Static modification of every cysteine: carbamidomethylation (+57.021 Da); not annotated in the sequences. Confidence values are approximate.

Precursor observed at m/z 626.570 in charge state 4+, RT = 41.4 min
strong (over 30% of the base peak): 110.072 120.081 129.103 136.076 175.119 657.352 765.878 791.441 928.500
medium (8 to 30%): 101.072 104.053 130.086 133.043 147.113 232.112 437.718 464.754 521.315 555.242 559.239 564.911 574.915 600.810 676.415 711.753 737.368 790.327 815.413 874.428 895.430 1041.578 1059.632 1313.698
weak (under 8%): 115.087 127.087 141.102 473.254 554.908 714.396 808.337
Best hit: KKPGTAMCVGCGSQIHDQFILR - almost certain
Mods: only the fixed ones | Molecular formula: C106H175N33O31S3 | Bonds covered: 11 of 21 | Protein: Insulin gene enhancer protein ISL-2 (ISL2, Q96A47) | Position in protein: 20-41 | Stretches of unproven order: P3-M7, G12-Q14, Q18-L21
Interpreted peaks:
101.072	immonium Q
104.053	immonium M
110.072	immonium H
120.081	immonium F
129.103	b2++
133.043	immonium C(cam)
175.119	y1
437.718	b8++
464.754	y7++
657.352	y11++
676.415	y5
714.396	b7
737.368	y12++
765.878	y13++
791.441	y6
815.413	y14++
874.428	b8
895.430	y15++
928.500	y7
1041.578	y8
1313.698	y11

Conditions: Sampled organism(s): Homo sapiens. Sample conditions: strain: HEK293; material: cells; fraction: 05. Digestion was done with trypsin. Precursors were fragmented using HCD.